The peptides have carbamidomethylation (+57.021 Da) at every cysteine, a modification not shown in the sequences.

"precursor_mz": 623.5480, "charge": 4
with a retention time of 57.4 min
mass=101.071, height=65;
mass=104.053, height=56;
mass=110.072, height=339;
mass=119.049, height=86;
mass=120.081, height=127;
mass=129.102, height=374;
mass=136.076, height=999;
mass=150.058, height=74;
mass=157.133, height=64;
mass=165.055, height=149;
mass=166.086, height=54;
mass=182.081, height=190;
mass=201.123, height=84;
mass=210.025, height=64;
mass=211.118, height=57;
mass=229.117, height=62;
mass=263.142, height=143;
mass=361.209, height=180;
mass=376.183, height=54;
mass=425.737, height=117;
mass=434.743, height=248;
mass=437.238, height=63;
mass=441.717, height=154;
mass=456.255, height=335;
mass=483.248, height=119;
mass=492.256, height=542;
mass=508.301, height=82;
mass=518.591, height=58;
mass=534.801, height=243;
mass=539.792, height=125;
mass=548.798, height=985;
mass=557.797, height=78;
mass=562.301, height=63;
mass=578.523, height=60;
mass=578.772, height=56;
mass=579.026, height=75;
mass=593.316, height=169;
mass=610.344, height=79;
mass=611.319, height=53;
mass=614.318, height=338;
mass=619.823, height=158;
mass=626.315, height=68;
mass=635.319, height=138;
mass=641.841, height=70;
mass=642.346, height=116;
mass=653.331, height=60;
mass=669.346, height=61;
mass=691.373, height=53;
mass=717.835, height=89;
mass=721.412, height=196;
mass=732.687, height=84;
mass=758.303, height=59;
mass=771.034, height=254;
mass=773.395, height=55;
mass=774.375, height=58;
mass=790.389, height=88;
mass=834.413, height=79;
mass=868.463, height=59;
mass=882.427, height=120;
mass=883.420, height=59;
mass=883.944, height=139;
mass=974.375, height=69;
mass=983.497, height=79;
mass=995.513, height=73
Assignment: IRTHMQDLKDVTN(+0.98)NVHYENY
Confidence: about even, 50%
Alternative assignments: IRTHMQDLKDVTNN(+0.98)VHYENY (about even, 45%)
Fragment matches (top candidate):
mass=101.071, height=65 "Imm-Q";
mass=104.053, height=56 "Imm-M";
mass=110.072, height=339 "Imm-H";
mass=119.049, height=86 "none";
mass=120.081, height=127 "none";
mass=129.102, height=374 "none";
mass=136.076, height=999 "Imm-Y";
mass=150.058, height=74 "none";
mass=157.133, height=64 "none";
mass=165.055, height=149 "none";
mass=166.086, height=54 "none";
mass=182.081, height=190 "y1";
mass=201.123, height=84 "none";
mass=210.025, height=64 "none";
mass=211.118, height=57 "none";
mass=229.117, height=62 "none";
mass=263.142, height=143 "none";
mass=361.209, height=180 "none";
mass=376.183, height=54 "none";
mass=425.737, height=117 "none";
mass=434.743, height=248 "none";
mass=437.238, height=63 "none";
mass=441.717, height=154 "b7^2+";
mass=456.255, height=335 "none";
mass=483.248, height=119 "none";
mass=492.256, height=542 "none";
mass=508.301, height=82 "b4";
mass=518.591, height=58 "b13^3+";
mass=534.801, height=243 "none";
mass=539.792, height=125 "none";
mass=548.798, height=985 "none";
mass=557.797, height=78 "none";
mass=562.301, height=63 "b9^2+";
mass=578.523, height=60 "none";
mass=578.772, height=56 "none";
mass=579.026, height=75 "none";
mass=593.316, height=169 "none";
mass=610.344, height=79 "none";
mass=611.319, height=53 "none";
mass=614.318, height=338 "none";
mass=619.823, height=158 "b10^2+";
mass=626.315, height=68 "none";
mass=635.319, height=138 "b16^3+";
mass=641.841, height=70 "none";
mass=642.346, height=116 "none";
mass=653.331, height=60 "none";
mass=669.346, height=61 "b11^2+";
mass=691.373, height=53 "none";
mass=717.835, height=89 "none";
mass=721.412, height=196 "none";
mass=732.687, height=84 "b18^3+";
mass=758.303, height=59 "none";
mass=771.034, height=254 "none";
mass=773.395, height=55 "none";
mass=774.375, height=58 "none";
mass=790.389, height=88 "none";
mass=834.413, height=79 "b14^2+";
mass=868.463, height=59 "none";
mass=882.427, height=120 "b7";
mass=883.420, height=59 "none";
mass=883.944, height=139 "b15^2+";
mass=974.375, height=69 "none";
mass=983.497, height=79 "none";
mass=995.513, height=73 "b8"

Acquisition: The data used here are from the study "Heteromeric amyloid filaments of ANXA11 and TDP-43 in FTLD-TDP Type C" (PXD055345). Source organism: Homo sapiens. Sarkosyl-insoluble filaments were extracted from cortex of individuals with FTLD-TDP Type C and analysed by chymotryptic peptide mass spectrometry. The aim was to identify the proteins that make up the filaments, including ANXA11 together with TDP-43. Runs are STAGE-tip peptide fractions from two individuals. Sample details: material: prefrontal cortex, sarkosyl-insoluble filament extract; clinical group: FTLD-TDP type C; extract: sarkosyl-insoluble, chymotrypsin digest; fraction: 4. The proteins had been digested by chymotrypsin. Fragmentation: HCD; instrument: Q Exactive Plus.